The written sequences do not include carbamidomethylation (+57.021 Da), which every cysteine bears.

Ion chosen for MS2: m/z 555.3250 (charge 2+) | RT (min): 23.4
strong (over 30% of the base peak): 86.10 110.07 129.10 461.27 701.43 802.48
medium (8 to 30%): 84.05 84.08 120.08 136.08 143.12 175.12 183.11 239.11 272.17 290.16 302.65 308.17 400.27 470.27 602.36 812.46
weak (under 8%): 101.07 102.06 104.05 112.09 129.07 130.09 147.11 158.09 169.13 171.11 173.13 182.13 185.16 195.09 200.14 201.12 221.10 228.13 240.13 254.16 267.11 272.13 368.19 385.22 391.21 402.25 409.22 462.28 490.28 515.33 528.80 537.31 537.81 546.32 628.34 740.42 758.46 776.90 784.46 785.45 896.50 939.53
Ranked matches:
* GIHTVSILNR (confident, 99%)
Elemental formula: C48H84N16O14
Explained intensity: 67%
Bond coverage: 7 of 9
Source protein: Filamin (EmuJ_000859700, A0A068YFL8)
Species: Echinococcus multilocularis
Measured neutral mass: 1108.635 Da
Explained peaks: y1+ at 175.12; y3+ at 402.25; y4+ at 515.33; y5+ at 602.36; y6+ at 701.43; y7+ at 802.48; y8+ at 939.53; y8++ at 470.27; b2+ at 171.11; b3+ at 308.17; b4+ at 409.22; y1-NH3+ at 158.09; y2-NH3+ at 272.13; y3-NH3+ at 385.22; y7-H2O+ at 784.46; y7-NH3+ at 785.45; y8-H2O++ at 461.27; b3-H2O+ at 290.16; b4-H2O+ at 391.21; b5-H2O+ at 490.28; a2+ at 143.12; p-H2O++ at 546.32; int(TV-CO) at 173.13; int(TV-H2O) at 183.11; int(LN-CO) at 200.14; int(TV) at 201.12; int(HT-H2O) at 221.10; int(LN) at 228.13; int(HT) at 239.11; imm(L/I) at 86.10; imm(H) at 110.07; imm(R-NH3) at 112.09

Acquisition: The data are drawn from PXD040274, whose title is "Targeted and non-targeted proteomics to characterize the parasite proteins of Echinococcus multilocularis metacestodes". Sampled organism(s): Echinococcus multilocularis. Conditions of this sample: material: metacestode vesicle tissue; method: nanoLC C18, Q Exactive, data-dependent label-free. Digestion was done with trypsin. The data were collected using HCD fragmentation.